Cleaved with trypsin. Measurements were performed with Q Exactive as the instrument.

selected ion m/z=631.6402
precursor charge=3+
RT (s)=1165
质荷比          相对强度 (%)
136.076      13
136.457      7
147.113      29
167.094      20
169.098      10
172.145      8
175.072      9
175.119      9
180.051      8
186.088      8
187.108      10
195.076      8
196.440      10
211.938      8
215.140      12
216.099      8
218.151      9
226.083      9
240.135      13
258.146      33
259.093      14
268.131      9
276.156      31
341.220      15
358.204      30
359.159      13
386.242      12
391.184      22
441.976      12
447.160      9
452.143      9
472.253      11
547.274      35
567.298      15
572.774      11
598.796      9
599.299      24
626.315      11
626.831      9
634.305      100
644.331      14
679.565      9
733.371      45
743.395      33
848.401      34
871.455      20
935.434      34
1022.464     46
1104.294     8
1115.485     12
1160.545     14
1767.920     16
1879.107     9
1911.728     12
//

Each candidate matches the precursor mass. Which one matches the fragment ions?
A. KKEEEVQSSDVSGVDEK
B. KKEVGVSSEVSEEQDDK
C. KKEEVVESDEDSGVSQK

A
Match counts for b and y ions: 15 for A, 2 for B and 3 for C.

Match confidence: confident
Peaks accounted for:
m/z 147.113: y1
m/z 169.098: VS-H2O internal
m/z 175.072: SS internal
m/z 187.108: VS internal
m/z 216.099: QS internal
m/z 258.146: b4++
m/z 259.093: EE internal
m/z 276.156: y2
m/z 359.159: DVSG internal
m/z 386.242: b3
m/z 391.184: y3
m/z 547.274: y5
m/z 626.315: b5-H2O
m/z 634.305: y6
m/z 644.331: b5
m/z 733.371: y7
m/z 743.395: b6
m/z 848.401: y8
m/z 871.455: b7
m/z 935.434: y9
m/z 1022.464: y10
m/z 1160.545: b10